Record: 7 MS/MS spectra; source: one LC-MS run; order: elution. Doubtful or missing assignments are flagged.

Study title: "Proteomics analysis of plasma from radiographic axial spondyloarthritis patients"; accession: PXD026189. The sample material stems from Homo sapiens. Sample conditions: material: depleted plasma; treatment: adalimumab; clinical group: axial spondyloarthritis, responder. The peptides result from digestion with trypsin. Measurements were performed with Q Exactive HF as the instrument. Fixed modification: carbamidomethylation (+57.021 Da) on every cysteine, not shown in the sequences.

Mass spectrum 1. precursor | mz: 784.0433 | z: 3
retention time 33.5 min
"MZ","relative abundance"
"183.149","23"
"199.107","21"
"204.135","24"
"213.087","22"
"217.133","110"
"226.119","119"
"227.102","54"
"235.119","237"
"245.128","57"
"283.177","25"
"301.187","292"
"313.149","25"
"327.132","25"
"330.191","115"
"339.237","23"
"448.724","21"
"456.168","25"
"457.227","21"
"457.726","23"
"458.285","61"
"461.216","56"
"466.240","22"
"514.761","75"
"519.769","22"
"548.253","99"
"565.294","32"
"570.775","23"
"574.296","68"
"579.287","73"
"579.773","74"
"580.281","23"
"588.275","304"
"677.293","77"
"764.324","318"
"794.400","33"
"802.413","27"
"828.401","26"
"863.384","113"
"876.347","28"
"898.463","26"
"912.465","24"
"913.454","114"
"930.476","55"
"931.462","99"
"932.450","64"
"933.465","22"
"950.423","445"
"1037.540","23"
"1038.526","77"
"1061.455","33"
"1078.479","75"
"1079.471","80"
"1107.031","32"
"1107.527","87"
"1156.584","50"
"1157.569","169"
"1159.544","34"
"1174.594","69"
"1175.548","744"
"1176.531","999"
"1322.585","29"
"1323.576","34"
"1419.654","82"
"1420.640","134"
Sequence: HPLKPDNQ(deam)PFPQSVSESCPGK [low]; else HPLKPDNQPFPQ(deam)SVSESCPGK [very low]; else HPLKPDN(deam)QPFPQSVSESCPGK [very low]; else HPLKPDNQPFPQSVSESCPGK via the M+1 peak [very low]
Ions assigned (top candidate): y2+ 204.135, y3+ 301.187, y4+ 461.216, y5+ 548.253, y6+ 677.293, y7+ 764.324, y8+ 863.384, y9+ 950.423, y10+ 1078.479, y11+ 1175.548, y11++ 588.275, y12+ 1322.585, y13+ 1419.654, y20++ 1107.031, b2+ 235.119, b7+ 802.413, b8+ 931.462, b8++ 466.240, b9++ 514.761, y3-H2O+ 283.177, y10-NH3+ 1061.455, b3-H2O+ 330.191, b4-H2O+ 458.285, b8-H2O+ 913.454, b8-H2O++ 457.227, b8-NH3++ 457.726, b10-H2O+ 1157.569, b10-H2O++ 579.287, b10-NH3++ 579.773, b15-H2O++ 828.401, Q(deam)P-CO internal 199.107, PD internal 213.087, PF-CO internal 217.133, PQ internal 226.119, Q(deam)P internal 227.102, PF internal 245.128, PQS internal 313.149, PDN internal 327.132, PLK internal 339.237

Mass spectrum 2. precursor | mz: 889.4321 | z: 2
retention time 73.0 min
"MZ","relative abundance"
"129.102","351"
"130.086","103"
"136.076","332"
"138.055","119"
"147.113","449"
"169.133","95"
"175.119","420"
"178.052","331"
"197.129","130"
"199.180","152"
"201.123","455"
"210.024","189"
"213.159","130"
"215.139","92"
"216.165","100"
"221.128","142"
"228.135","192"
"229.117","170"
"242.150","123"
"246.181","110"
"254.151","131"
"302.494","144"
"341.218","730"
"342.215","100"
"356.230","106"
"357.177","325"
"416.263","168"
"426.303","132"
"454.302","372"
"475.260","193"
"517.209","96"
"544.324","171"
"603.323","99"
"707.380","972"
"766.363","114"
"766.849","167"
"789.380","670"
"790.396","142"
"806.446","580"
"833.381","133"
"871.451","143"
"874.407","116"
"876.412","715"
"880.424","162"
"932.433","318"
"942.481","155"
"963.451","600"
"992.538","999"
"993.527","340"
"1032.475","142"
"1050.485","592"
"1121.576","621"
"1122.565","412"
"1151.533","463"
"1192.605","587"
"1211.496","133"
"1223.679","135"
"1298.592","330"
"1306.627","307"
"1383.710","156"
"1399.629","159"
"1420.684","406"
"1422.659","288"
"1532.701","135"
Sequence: NLQ(deam)N(deam)NAEWVYQGAIR [very low]; else NLQ(deam)NN(deam)AEWVYQGAIR [very low]; else N(deam)LQN(deam)NAEWVYQGAIR [very low]; else N(deam)LQNN(deam)AEWVYQGAIR [very low]
The peaks do not settle the modification site.
Ions assigned (top candidate): y1+ 175.119, y4+ 416.263, y5+ 544.324, y6+ 707.380, y7+ 806.446, y8+ 992.538, y9+ 1121.576, y10+ 1192.605, b2+ 228.135, b3+ 357.177, y3-NH3+ 342.215, y13-H2O+ 1532.701, y13-H2O++ 766.849, precursor-H2O++ 880.424, GAI internal 242.150, imm Y 136.076

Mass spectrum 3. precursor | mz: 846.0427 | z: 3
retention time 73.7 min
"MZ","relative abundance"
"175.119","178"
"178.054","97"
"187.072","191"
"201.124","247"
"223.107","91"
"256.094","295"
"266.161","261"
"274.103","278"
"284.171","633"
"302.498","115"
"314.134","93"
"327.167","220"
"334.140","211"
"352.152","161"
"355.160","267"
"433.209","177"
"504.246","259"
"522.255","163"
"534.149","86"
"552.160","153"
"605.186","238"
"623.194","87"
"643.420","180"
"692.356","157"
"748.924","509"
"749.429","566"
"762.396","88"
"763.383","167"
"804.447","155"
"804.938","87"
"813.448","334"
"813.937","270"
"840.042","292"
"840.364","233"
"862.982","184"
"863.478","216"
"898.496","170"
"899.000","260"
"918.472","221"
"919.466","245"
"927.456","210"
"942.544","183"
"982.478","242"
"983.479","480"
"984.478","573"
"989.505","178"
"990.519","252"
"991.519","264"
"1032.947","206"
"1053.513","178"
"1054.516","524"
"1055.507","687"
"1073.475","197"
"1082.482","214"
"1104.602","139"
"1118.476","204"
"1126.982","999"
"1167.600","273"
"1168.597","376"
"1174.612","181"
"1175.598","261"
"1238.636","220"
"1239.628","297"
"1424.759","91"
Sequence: ADSVVDLLSYNVQGSGETTYDHK, carrying a calcium ion in place of two protons (+37.947 Da) at an undetermined site [low]
Ions assigned: y2+ 284.171, y18++ 1032.947, y19++ 1082.482, b2+ 187.072, b3+ 274.103, y2-H2O+ 266.161, y19-H2O++ 1073.475, b3-H2O+ 256.094, b4-H2O+ 355.160, precursor-H2O+++ 840.042, precursor-NH3+++ 840.364

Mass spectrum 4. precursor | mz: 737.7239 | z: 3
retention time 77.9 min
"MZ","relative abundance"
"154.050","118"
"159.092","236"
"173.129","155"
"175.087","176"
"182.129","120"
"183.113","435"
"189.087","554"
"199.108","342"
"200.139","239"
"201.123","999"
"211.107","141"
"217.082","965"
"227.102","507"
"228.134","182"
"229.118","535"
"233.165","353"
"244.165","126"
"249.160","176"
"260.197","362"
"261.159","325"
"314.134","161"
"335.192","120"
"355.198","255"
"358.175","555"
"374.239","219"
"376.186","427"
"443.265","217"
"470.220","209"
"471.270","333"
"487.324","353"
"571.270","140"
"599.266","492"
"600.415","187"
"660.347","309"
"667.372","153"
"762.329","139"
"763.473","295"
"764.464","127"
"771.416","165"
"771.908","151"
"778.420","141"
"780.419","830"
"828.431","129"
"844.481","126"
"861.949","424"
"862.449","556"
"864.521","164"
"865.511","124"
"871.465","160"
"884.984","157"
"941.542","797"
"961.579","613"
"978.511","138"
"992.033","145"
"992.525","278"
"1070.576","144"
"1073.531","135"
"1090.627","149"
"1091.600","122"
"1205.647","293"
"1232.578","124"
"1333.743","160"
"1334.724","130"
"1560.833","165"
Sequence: Q(deam)VFLYPEKDEPTYILNIK [very high]
Mass error: -0.5 ppm
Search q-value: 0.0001
Ions assigned: y2+ 260.197, y3+ 374.239, y4+ 487.324, y4++ 244.165, y5+ 600.415, y6+ 763.473, y7+ 864.521, y8+ 961.579, y9+ 1090.627, y10+ 1205.647, y11+ 1333.743, y11++ 667.372, y13++ 780.419, y14++ 861.949, y16++ 992.033, b2+ 229.118, b3+ 376.186, y13-H2O++ 771.416, y13-NH3++ 771.908, b2-H2O+ 211.107, b3-H2O+ 358.175, b4-H2O+ 471.270, b10-H2O+ 1232.578, a2+ 201.123, PT internal 199.108, LN-CO internal 200.139, PE internal 227.102, LN internal 228.134, FL-CO internal 233.165, FL internal 261.159, PEK internal 355.198, PEKDE internal 599.266, y14++ M+1 862.449

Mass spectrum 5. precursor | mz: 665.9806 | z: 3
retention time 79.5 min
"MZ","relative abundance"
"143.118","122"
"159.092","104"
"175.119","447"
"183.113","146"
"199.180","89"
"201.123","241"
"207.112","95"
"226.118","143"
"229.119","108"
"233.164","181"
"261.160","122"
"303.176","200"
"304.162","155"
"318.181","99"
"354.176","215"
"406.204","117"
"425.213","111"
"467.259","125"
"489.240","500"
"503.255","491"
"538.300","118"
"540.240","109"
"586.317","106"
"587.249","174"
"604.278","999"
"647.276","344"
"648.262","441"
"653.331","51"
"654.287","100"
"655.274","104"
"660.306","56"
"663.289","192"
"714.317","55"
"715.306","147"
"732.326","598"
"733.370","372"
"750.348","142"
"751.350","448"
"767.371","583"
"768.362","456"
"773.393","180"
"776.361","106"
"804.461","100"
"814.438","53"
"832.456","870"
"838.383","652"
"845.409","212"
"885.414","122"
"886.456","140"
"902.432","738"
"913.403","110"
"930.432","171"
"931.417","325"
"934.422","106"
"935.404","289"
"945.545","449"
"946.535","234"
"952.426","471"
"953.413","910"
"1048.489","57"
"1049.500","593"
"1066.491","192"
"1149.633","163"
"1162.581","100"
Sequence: LPQQANDYLN(deam)SFNWER [low]; else LPQQANDYLNSFNWER via the M+1 peak [very low]; else LPQQAN(deam)DYLNSFNWER [very low]
Ions assigned (top candidate): y1+ 175.119, y2+ 304.162, y4+ 604.278, y5+ 751.350, y6+ 838.383, y7+ 953.413, y8+ 1066.491, b4+ 467.259, b5+ 538.300, b7+ 767.371, b8+ 930.432, y4-NH3+ 587.249, y7-H2O+ 935.404, y8-H2O+ 1048.489, b7-NH3+ 750.348, b8-NH3+ 913.403, a8+ 902.432, precursor-NH3+++ 660.306, PQQ internal 354.176, PQQA internal 425.213, PQQAND internal 654.287, imm W 159.092

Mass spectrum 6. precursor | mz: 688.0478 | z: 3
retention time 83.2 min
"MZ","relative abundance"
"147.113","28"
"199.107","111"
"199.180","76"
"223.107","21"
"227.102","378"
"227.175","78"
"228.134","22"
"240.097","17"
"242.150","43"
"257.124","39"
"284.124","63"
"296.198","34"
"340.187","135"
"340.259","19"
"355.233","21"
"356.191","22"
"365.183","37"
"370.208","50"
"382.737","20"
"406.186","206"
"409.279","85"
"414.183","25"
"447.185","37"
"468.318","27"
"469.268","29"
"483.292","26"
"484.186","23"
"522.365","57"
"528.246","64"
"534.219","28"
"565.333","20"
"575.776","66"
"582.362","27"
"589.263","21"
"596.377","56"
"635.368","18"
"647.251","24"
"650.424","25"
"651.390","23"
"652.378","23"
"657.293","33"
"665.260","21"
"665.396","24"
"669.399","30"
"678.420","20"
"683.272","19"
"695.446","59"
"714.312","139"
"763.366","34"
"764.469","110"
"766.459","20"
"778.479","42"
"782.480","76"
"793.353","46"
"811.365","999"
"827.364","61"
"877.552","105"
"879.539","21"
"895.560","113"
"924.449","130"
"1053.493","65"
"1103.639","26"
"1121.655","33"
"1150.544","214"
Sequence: GALQVLIEMKNQDVKFTK [low]
Ions assigned: y1+ 147.113, b3+ 242.150, b4+ 370.208, b6+ 582.362, b7+ 695.446, b6-NH3+ 565.333, b7-NH3+ 678.420

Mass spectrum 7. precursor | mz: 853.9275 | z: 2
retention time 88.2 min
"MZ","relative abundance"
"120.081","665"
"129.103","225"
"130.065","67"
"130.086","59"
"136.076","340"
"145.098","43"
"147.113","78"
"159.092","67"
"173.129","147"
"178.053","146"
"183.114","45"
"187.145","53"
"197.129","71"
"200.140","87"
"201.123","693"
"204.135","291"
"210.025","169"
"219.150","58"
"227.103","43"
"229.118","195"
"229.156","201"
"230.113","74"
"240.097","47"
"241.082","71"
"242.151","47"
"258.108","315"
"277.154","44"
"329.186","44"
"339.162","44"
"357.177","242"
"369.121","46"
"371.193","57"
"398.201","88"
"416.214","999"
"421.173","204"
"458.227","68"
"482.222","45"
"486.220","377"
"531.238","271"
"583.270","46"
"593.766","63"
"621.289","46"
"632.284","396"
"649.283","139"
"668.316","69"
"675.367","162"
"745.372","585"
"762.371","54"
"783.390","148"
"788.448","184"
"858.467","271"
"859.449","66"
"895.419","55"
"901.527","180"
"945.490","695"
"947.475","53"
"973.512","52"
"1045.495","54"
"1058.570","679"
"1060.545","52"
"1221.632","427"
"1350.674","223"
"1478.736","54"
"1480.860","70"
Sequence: N(deam)IQEYLSILTDPDGK [very high]
Mass error: -0.4 ppm
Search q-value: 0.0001
Ions assigned: y1+ 147.113, y2+ 204.135, y4+ 416.214, y5+ 531.238, y6+ 632.284, y7+ 745.372, y9+ 945.490, y10+ 1058.570, y11+ 1221.632, y12+ 1350.674, y13+ 1478.736, b2+ 229.118, b3+ 357.177, b4+ 486.220, b5+ 649.283, b6+ 762.371, y1-H2O+ 129.103, y1-NH3+ 130.086, y4-H2O+ 398.201, b3-H2O+ 339.162, a2+ 201.123, a3+ 329.186, a4+ 458.227, a5+ 621.289, QE-CO internal 230.113, QE-H2O internal 240.097, IQ internal 242.151, QE internal 258.108, YL internal 277.154, IQE internal 371.193, QEY internal 421.173, imm Y 136.076